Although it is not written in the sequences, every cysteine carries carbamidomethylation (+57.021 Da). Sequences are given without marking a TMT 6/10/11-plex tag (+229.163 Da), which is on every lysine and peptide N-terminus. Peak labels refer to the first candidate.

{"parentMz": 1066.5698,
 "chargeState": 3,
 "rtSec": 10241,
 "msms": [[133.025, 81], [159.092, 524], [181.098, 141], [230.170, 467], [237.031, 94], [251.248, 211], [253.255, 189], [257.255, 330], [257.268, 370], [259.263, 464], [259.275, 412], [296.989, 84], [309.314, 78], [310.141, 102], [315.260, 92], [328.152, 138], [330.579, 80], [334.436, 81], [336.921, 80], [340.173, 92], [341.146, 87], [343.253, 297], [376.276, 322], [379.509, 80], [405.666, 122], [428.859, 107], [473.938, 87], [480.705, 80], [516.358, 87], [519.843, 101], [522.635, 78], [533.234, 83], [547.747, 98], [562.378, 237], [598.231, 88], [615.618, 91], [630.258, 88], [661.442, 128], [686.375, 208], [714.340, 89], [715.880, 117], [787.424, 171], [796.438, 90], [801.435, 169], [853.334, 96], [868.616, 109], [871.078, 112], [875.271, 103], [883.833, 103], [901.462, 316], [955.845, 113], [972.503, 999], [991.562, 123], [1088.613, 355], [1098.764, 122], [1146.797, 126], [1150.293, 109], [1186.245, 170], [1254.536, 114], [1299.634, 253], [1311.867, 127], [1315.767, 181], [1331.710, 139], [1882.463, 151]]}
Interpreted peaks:
| m/z | ion |
|---|---|
| 376.276 | y(1) +K |
| 562.378 | y(3) +SV |
| 661.442 | y(4) +V |
| 991.562 | y(8) |
| 1088.613 | y(9) +P |
| 343.253 | b(1) +I |
| 686.375 | b(4) +PMD |
| 787.424 | b(5) +T |
| 901.462 | b(6) +N |
| 972.503 | b(7) +A |
| 1299.634 | b(10) +PTE |
| 315.260 | a(1) |
| 310.141 | internal PTE-H2O |
| 328.152 | internal PTE |
| 341.146 | internal PGGE |
| 630.258 | internal PMDTNA |
| 159.092 | Imm-W |
| 230.170 | intact tag |
Match: IPMDTNAPTEWALVVNQPGGESVSVK
Confidence in the match: 0.90
Formula: C136[13C]8H231N33[15N]2O44S | Monoisotopic mass: 3196.6844 Da | Explained intensity: 44% | Bond coverage: 11 of 25 | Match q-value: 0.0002 | Order taken from the database: P2-D4, P8-E10, W11-Q17, G19-S22, S24-V25

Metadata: Origin (species): Mytilus galloprovincialis. The sample: material: oocytes; multiplexed conditions: seawater control, DMSO 1.5 M, ethylene glycol 1.5 M, each cryoprotectant with flash freezing or monitored slow freezing; fraction: 6. Cleavage enzyme: trypsin. Mass spectrometer: LTQ Orbitrap Elite.